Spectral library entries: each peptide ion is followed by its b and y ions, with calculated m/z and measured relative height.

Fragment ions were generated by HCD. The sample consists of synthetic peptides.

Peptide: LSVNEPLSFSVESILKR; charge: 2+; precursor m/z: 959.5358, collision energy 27
1375.794 ... 100 y12
688.401 ... 35 y12²⁺
543.277 ... 26 b5
931.557 ... 23 y8
1165.658 ... 23 y10
809.944 ... 19 y14²⁺
859.478 ... 16 y15²⁺
1078.625 ... 16 y9
175.119 ... 10 y1
414.235 ... 10 b4
616.414 ... 10 y5
745.457 ... 10 y6
752.922 ... 10 y13²⁺
753.414 ... 10 b7
1504.837 ... 10 y13
201.123 ... 6 b2
303.214 ... 6 y2
416.298 ... 6 y3
844.525 ... 6 y7
902.994 ... 6 y16²⁺
1278.742 ... 6 y11
1618.880 ... 6 y14

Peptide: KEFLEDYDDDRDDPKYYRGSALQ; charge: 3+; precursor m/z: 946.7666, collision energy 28
828.837 ... 100 b13²⁺
1182.627 ... 80 y10
842.408 ... 72 y14²⁺
591.817 ... 65 y10²⁺
899.921 ... 51 y15²⁺
941.411 ... 50 b15²⁺
1038.967 ... 37 y17²⁺
1291.078 ... 33 y21²⁺
1161.001 ... 25 y19²⁺
1096.480 ... 23 y18²⁺
784.894 ... 20 y13²⁺
957.435 ... 18 y16²⁺
1355.599 ... 18 y22²⁺
1217.543 ... 15 y20²⁺
147.076 ... 13 y1
762.367 ... 13 b6
258.145 ... 12 b2
405.213 ... 12 b3
1040.457 ... 12 b8
1155.484 ... 11 b9
518.297 ... 8 b4
771.323 ... 7 b12²⁺
647.340 ... 6 b5
1346.612 ... 6 b22²⁺
925.430 ... 5 b7
1297.654 ... 5 y11
260.160 ... 3 y2
713.810 ... 3 b11²⁺
794.416 ... 3 y7

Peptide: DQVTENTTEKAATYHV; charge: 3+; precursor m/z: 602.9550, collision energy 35
244.093 ... 100 b2
255.145 ... 45 y2
118.086 ... 25 y1
732.852 ... 24 y13²⁺
661.330 ... 14 y6
789.425 ... 14 y7
682.328 ... 12 y12²⁺
590.293 ... 10 y5
782.386 ... 10 y14²⁺
519.256 ... 9 y4
918.468 ... 9 y8
1019.516 ... 9 y9
418.208 ... 8 y3
617.807 ... 8 y11²⁺
687.294 ... 6 b6
343.161 ... 5 b3
560.785 ... 5 y10²⁺
1120.563 ... 5 y10
1234.606 ... 5 y11
845.389 ... 4 b15²⁺

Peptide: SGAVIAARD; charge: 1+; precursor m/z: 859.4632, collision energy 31
315.166 ... 100 b4
726.426 ... 93 b8
428.250 ... 39 b5
499.287 ... 35 b6
216.098 ... 32 b3
570.325 ... 18 b7
361.183 ... 10 y3
290.146 ... 9 y2
432.220 ... 9 y4
545.304 ... 7 y5

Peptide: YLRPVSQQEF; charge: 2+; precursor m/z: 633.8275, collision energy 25
551.288 ... 100 b9²⁺
166.086 ... 73 y1
972.526 ... 59 b8
486.767 ... 55 b8²⁺
844.468 ... 48 b7
277.155 ... 46 b2
629.377 ... 39 b5
433.256 ... 36 b3
1101.569 ... 23 b9
716.409 ... 17 b6
834.399 ... 16 y7
990.500 ... 14 y8
295.129 ... 11 y2
423.187 ... 9 y3

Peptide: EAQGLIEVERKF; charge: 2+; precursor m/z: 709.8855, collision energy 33
386.167 ... 100 b4
920.520 ... 54 y7
807.436 ... 52 y6
1090.625 ... 42 y9
678.393 ... 24 y5
329.146 ... 23 b3
499.251 ... 23 b5
450.282 ... 15 y3
579.325 ... 15 y4
1033.604 ... 13 y8
201.087 ... 8 b2
545.816 ... 6 y9²⁺
645.364 ... 6 y11²⁺
612.335 ... 5 b6
294.181 ... 4 y2
609.846 ... 4 y10²⁺
1218.684 ... 4 y10
460.764 ... 3 y7²⁺
517.306 ... 2 y8²⁺
627.346 ... 2 b11²⁺
1125.590 ... 2 b10
166.086 ... 1 y1
404.222 ... 1 y6²⁺
741.378 ... 1 b7

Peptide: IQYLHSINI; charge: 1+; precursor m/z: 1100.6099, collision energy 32
405.213 ... 100 b3
655.356 ... 68 b5
583.320 ... 65 y5
242.150 ... 64 b2
742.388 ... 64 b6
969.515 ... 25 b8
518.297 ... 18 b4
855.472 ... 17 b7
696.404 ... 14 y6
987.526 ... 14 y8
859.467 ... 9 y7
246.145 ... 5 y2